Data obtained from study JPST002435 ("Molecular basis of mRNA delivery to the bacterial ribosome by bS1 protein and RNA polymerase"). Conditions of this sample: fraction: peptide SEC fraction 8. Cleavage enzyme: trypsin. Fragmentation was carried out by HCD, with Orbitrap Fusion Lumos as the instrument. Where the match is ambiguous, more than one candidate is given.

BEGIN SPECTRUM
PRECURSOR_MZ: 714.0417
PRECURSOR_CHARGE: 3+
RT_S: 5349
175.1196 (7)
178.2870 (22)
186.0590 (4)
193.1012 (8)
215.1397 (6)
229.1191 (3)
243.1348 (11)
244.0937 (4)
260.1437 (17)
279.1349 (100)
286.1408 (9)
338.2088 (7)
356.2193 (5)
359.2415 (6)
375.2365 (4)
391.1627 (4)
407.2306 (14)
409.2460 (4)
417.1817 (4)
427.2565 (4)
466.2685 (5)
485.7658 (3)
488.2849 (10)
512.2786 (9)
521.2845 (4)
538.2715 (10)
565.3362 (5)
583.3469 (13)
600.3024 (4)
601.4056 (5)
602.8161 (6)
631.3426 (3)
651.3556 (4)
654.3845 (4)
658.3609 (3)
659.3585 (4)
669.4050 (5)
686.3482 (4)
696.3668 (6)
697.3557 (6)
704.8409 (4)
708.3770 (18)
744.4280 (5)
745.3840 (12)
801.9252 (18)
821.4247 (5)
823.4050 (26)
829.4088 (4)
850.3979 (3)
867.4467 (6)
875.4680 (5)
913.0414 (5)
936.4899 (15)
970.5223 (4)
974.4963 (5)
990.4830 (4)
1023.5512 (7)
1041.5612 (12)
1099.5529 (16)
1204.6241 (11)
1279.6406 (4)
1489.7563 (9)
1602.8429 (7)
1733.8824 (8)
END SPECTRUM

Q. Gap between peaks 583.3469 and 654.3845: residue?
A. The step is 71.0376; alanine (A) has residue mass 71.0371 and matches it.

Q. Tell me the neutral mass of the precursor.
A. 2139.103 Da, found by subtracting 1.00728 from the m/z and multiplying the difference by 3.

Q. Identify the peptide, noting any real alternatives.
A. ELLAGVATNTAYLDGLMKPY 99%

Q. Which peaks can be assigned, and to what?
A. 215.14 [a2] | 229.12 [int(LD)] | 243.13 [b2] | 260.14 [int(MK)] | 279.13 [y2] | 286.14 [int(LDG)] | 338.21 [b3-H2O] | 356.22 [b3] | 407.23 [y3] | 409.25 [b4-H2O] | 417.18 [int(DGLM)] | 427.26 [b4] | 466.27 [b5-H2O] | 538.27 [y4] | 565.34 [b6-H2O] | 583.35 [b6] | 651.36 [y5] | 654.38 [b7] | 708.38 [y6] | 823.41 [y7] | 936.49 [y8] | 970.52 [b10] | 1023.55 [b11-H2O] | 1041.56 [b11] | 1099.55 [y9] | 1204.62 [b12] | 1489.76 [b15] | 1602.84 [b16] | 1733.88 [b17]

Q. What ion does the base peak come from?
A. The peak at m/z 279.1349 comes from y2, that is, the last 2 residues (PY), charge 1+.

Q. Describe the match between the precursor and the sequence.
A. By calculation the m/z is 714.0380, which means an error of +5.2 ppm.

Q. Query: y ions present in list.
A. y2, y3, y4, y5, y6, y7, y8 and y9.